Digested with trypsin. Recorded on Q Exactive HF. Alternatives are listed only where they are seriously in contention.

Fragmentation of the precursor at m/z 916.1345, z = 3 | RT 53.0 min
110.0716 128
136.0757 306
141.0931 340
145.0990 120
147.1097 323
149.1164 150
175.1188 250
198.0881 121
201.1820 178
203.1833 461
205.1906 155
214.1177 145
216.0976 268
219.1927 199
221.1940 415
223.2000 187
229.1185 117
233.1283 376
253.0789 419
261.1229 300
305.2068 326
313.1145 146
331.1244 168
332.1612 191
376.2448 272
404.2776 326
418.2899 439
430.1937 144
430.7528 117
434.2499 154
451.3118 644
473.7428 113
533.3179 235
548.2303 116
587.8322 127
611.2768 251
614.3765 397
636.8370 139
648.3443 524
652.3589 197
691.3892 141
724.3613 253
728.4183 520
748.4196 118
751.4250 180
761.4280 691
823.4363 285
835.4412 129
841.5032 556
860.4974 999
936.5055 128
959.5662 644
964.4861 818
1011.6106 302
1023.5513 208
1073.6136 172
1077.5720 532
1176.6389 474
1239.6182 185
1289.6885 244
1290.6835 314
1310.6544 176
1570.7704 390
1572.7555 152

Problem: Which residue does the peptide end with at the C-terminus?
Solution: Residue: arginine (R).

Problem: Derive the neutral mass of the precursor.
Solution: The expression (m/z − 1.00728) × 3 evaluates to 2745.382 Da.

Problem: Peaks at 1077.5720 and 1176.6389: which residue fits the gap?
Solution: The difference is 99.0669, which corresponds to valine (V), residue mass 99.0684.

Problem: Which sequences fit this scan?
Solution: [+304.2054]-VATDGSEIVPYATDSLVIYSGER
Estimated confidence: 99%

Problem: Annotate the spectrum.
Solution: 175.12: y1, 611.28: y5, 724.36: y6, 823.44: y7, 936.51: y8, 1023.55: y9, 1239.62: y11, 1310.65: y12, 1570.77: y14, 404.28: b1, 691.39: b4, 748.42: b5, 835.44: b6, 964.49: b7, 1077.57: b8, 1176.64: b9, 216.10: y4-NH3++, 332.16: int. PYA, 548.23: int. PYATD, 136.08: immonium Y

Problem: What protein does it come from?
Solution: Laccase 2 (A0A7D6JAQ6), residues 279 to 301 (other genes whose proteins hold it: 1).

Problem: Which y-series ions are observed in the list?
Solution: y1, y5, y6, y7, y8, y9, y11, y12 and y14.

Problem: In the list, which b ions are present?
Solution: b1, b4, b5, b6, b7, b8 and b9.